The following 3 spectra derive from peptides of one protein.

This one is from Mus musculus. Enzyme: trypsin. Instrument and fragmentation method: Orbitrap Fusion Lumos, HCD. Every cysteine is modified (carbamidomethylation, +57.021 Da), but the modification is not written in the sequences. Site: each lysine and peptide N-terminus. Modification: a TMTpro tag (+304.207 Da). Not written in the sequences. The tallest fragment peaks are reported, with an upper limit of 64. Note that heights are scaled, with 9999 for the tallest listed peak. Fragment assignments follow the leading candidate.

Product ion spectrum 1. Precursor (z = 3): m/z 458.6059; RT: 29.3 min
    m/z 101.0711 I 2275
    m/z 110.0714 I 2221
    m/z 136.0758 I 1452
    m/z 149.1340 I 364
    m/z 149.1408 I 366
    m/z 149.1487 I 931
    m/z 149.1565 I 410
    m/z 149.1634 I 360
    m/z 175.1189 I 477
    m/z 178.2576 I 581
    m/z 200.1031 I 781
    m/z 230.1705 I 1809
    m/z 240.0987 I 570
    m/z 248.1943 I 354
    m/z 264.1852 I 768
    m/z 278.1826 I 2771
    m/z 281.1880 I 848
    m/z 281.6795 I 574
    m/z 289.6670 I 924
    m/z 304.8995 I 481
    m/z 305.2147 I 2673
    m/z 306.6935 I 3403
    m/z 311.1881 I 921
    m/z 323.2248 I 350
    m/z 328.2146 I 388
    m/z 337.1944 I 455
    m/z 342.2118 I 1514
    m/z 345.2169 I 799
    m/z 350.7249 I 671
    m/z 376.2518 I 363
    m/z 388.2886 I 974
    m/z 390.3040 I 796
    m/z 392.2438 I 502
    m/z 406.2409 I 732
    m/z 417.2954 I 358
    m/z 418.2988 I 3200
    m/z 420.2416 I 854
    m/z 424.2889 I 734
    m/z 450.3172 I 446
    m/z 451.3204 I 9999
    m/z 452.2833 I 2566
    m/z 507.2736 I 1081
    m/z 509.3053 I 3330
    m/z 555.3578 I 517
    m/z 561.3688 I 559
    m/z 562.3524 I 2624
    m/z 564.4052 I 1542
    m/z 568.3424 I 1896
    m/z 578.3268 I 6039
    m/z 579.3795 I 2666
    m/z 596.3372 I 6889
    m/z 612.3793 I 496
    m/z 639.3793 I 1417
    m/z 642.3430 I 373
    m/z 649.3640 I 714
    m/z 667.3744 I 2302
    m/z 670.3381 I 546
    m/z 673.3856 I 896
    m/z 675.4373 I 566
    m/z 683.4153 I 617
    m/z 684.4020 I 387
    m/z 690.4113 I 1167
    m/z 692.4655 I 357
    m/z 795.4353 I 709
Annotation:
451.3204: y1
579.3795: y2
452.2833: b1
509.3053: b2
596.3372: b3
667.3744: b4
795.4353: b5
561.3688: y2-H2O
562.3524: y2-NH3
281.6795: y2-NH3 2+
690.4113: y3-NH3
578.3268: b3-H2O
649.3640: b4-H2O
424.2889: a1
568.3424: a3
639.3793: a4
200.1031: int. AQ
101.0711: imm Q
305.2147: intact tag
Best hit: FGSAQQK
Assignment confidence: 99%

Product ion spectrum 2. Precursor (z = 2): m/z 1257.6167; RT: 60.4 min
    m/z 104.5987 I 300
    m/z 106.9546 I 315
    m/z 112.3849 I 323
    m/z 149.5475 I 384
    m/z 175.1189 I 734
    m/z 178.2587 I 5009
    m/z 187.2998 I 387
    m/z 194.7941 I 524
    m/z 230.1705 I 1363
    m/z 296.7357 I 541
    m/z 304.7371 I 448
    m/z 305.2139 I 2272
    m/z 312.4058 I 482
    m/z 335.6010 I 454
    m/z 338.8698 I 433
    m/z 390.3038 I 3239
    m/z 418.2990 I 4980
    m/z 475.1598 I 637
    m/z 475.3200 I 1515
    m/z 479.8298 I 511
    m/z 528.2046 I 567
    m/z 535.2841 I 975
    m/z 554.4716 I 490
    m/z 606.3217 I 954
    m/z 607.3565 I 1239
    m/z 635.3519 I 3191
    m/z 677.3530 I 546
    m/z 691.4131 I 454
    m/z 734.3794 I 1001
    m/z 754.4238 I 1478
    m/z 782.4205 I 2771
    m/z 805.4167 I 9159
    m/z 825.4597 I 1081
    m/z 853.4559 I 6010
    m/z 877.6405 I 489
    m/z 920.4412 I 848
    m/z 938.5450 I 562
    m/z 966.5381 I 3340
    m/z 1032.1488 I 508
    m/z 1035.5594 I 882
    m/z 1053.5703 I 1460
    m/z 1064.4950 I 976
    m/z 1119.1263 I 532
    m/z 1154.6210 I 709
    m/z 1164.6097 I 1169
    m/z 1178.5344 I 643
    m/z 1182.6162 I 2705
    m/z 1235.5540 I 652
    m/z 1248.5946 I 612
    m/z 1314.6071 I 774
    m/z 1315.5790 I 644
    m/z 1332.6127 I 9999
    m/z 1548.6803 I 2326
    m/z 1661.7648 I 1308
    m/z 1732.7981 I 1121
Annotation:
175.1189: y1
535.2841: y5
606.3217: y6
677.3530: y7
734.3794: y8
805.4167: y9
920.4412: y10
1064.4950: y12
1178.5344: y13
1235.5540: y14
1332.6127: y15
1548.6803: y17
1661.7648: y18
1732.7981: y19
418.2990: b1
475.3200: b2
635.3519: b3
782.4205: b4
853.4559: b5
966.5381: b6
1053.5703: b7
1182.6162: b8
1314.6071: y15-H2O
1315.5790: y15-NH3
1035.5594: b7-H2O
1164.6097: b8-H2O
390.3038: a1
607.3565: a3
754.4238: a4
825.4597: a5
938.5450: a6
1154.6210: a8
1248.5946: p-H2O 2+
528.2046: int. PGNGSD
305.2139: intact tag
Best hit: IGCFALSEPGNGSDAGAASTTAR
Assignment confidence: 99%

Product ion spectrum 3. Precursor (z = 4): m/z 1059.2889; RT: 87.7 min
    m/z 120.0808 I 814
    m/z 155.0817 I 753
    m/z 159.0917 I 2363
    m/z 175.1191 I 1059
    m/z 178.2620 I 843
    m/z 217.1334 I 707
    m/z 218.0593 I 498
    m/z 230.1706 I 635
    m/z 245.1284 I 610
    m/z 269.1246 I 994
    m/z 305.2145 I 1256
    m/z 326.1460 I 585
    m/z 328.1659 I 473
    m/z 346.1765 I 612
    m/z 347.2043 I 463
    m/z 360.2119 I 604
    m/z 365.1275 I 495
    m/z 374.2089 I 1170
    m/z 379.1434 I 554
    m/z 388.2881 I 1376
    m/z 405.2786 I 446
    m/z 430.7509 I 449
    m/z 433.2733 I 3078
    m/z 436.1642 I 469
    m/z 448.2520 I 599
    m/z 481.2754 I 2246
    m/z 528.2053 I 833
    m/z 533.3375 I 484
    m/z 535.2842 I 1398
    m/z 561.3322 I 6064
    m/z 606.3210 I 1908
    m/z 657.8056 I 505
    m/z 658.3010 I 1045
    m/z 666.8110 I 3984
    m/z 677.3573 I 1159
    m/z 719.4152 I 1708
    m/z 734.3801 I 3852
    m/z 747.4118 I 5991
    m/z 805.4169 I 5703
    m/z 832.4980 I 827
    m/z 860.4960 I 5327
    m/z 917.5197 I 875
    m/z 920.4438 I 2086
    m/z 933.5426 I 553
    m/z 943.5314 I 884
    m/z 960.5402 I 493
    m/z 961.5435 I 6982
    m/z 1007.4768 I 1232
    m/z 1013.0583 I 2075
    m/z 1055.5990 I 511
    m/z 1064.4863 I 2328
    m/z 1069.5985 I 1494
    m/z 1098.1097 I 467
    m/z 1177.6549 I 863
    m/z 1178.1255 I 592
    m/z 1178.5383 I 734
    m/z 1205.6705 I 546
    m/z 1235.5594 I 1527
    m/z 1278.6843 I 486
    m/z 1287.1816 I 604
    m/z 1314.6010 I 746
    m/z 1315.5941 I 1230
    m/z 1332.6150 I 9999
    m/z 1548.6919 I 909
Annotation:
175.1191: y1
347.2043: y3
448.2520: y4
535.2842: y5
606.3210: y6
677.3573: y7
734.3801: y8
805.4169: y9
920.4438: y10
1007.4768: y11
1178.5383: y13
1235.5594: y14
1332.6150: y15
666.8110: y15 2+
1548.6919: y17
433.2733: b1
561.3322: b2
747.4118: b3
860.4960: b4
961.5435: b5
1205.6705: b7
1013.0583: b12 2+
1069.5985: b13 2+
1098.1097: b14 2+
1178.1255: b15 2+
1287.1816: b17 2+
1314.6010: y15-H2O
1315.5941: y15-NH3
657.8056: y15-H2O 2+
658.3010: y15-NH3 2+
943.5314: b5-H2O
405.2786: a1
533.3375: a2
719.4152: a3
832.4980: a4
933.5426: a5
155.0817: int. PG
217.1334: int. PF-CO
218.0593: int. GC
245.1284: int. PF
269.1246: int. PGN
326.1460: int. PGNG
328.1659: int. TPF-H2O
346.1765: int. TPF
365.1275: int. GCF
379.1434: int. CFA
436.1642: int. GCFA
528.2053: int. PGNGSD
120.0808: imm F
159.0917: imm W
305.2145: intact tag
Best hit: QQWITPFTNGDKIGCFALSEPGNGSDAGAASTTAR
Assignment confidence: 99%

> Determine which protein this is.
Short-chain specific acyl-CoA dehydrogenase, mitochondrial (Acads, Q07417).

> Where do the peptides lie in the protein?
FGSAQQK (130-136), QQWITPFTNGDKIGCFALSEPGNGSDAGAASTTAR (137-171), IGCFALSEPGNGSDAGAASTTAR (149-171).

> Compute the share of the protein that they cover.
42 of its 412 residues (10%).